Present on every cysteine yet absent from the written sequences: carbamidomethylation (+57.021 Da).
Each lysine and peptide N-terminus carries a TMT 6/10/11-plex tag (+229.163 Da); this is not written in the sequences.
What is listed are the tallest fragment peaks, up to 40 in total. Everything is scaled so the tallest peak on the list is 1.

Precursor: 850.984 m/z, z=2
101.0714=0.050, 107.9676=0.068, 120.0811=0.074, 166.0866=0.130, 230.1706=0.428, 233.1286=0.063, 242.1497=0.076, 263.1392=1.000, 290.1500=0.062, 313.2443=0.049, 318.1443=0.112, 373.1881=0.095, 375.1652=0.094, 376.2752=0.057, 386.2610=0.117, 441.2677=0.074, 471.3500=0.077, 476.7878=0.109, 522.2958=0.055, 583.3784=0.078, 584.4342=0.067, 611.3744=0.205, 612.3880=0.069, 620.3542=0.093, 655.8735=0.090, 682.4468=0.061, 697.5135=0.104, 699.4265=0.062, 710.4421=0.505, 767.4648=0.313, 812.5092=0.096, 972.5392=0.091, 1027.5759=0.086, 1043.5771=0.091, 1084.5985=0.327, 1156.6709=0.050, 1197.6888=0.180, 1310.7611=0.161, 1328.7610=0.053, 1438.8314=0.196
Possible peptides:
1. GPNIVGPYGILQPF: near certain, 99%
Modifications: only the fixed ones
Monoisotopic mass: 1699.9500 Da
Bonds covered: 9 of 13
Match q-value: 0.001
Fragment annotation:
m/z 101.07: Imm-Q
m/z 120.08: Imm-F
m/z 166.09: y1
m/z 230.17: cleaved tag
m/z 242.15: int(LQ)
m/z 263.14: y2
m/z 318.14: int(GPY)
m/z 373.19: y3-H2O
m/z 375.17: int(GPYG)
m/z 583.38: a4
m/z 611.37: b4
m/z 682.45: a5
m/z 710.44: b5
m/z 767.46: b6
m/z 1027.58: b8
m/z 1084.60: b9
m/z 1197.69: b10
m/z 1310.76: b11
m/z 1438.83: b12

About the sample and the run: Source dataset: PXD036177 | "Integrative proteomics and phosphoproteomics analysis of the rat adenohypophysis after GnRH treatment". Sample from Rattus norvegicus. Proteolytic enzyme: trypsin. Which instrument and fragmentation? Q Exactive HF and HCD.